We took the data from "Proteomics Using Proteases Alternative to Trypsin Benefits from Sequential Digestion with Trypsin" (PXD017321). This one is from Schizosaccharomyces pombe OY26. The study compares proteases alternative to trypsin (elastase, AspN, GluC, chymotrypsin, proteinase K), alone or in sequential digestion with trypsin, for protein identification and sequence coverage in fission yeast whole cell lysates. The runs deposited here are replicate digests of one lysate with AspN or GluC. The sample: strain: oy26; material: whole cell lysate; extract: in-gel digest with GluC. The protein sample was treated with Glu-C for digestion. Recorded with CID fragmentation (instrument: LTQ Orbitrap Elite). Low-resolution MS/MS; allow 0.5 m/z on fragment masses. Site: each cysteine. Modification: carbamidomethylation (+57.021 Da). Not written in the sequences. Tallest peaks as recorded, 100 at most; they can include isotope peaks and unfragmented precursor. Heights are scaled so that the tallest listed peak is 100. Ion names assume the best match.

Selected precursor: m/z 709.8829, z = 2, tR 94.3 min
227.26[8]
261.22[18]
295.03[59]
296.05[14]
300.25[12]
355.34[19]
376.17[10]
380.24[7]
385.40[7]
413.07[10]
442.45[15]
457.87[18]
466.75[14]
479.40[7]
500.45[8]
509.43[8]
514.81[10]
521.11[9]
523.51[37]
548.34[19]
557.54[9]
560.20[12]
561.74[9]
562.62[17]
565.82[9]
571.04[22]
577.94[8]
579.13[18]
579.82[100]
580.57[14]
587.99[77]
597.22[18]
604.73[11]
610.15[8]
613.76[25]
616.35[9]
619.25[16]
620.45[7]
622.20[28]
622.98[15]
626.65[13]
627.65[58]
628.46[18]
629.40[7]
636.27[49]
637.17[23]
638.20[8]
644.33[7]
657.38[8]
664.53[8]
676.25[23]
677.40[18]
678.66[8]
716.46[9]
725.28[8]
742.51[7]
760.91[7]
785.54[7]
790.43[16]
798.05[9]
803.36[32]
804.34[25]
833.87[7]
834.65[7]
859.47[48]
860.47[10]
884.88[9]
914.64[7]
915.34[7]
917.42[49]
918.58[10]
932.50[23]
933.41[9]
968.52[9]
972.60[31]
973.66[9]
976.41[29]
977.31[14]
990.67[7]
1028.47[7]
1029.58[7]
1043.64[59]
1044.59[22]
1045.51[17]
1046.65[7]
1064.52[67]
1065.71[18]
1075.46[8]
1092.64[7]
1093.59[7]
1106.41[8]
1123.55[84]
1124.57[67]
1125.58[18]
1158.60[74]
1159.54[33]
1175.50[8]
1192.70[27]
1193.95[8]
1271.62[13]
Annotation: 261.22 y2 +LE; 376.17 y3 +D; 560.20 y5 +LA; 716.46 y6 +R; 803.36 y7 +S; 917.42 y8 +N; 1064.52 y9 +F; 1192.70 y10 +Q; 227.26 b2 +IL; 355.34 b3 +Q; 616.35 b5 +FN; 859.47 b7 +SR; 972.60 b8 +L; 1043.64 b9 +A; 1158.60 b10 +D; 579.82 b10++; 1271.62 b11 +L; 636.27 b11++; 785.54 y7-H2O; 644.33 y11-H2O++; 860.47 b7 isotope; 918.58 y8 isotope; 973.66 b8 isotope; 1044.59 b9 isotope; 1065.71 y9 isotope; 1159.54 b10 isotope
Call: ILQFNSRLADLE, 0.99
Modified residues: none; Monoisotopic mass: 1417.7565 Da; Mass error: -3.7 ppm; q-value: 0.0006; Protein's organism: Schizosaccharomyces pombe; Observed mass: 1417.751 Da; Order taken from the database: none